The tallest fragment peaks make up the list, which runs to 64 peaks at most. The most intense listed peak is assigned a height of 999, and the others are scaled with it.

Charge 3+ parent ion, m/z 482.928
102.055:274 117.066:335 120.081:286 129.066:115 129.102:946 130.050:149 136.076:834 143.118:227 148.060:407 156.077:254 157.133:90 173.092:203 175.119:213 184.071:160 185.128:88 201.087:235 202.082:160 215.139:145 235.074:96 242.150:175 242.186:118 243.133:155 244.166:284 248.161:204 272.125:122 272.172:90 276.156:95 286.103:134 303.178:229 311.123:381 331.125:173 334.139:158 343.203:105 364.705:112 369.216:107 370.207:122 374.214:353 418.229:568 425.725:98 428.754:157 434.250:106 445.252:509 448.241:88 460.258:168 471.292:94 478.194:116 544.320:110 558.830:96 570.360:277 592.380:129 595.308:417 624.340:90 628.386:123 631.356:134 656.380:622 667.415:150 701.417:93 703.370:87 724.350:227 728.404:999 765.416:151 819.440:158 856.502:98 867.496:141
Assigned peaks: 175.119 y1 | 303.178 y3 | 374.214 y4 | 445.252 y5 | 544.320 y6 | 631.356 y7 | 728.404 y8 | 364.705 y8++ | 856.502 y9 | 428.754 y9++ | 558.830 y11++ | 202.082 b2 | 331.125 b3 | 478.194 b4 | 184.071 b2-H2O | 117.066 a1 | 242.150 VAA internal | 334.139 GEF internal | 102.055 imm E | 120.081 imm F
Sequences that fit:
1. [+57.0215]-SGEFLKPSVAAGAR [0.70]
Precursor neutral mass: 1445.762 Da

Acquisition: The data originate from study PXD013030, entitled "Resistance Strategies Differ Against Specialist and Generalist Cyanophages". Experimental condition: organism: Synechococcus; treatment: cyanophage infection. Digestion of the proteins employed trypsin. Fragmentation by HCD; spectra measured on Q Exactive.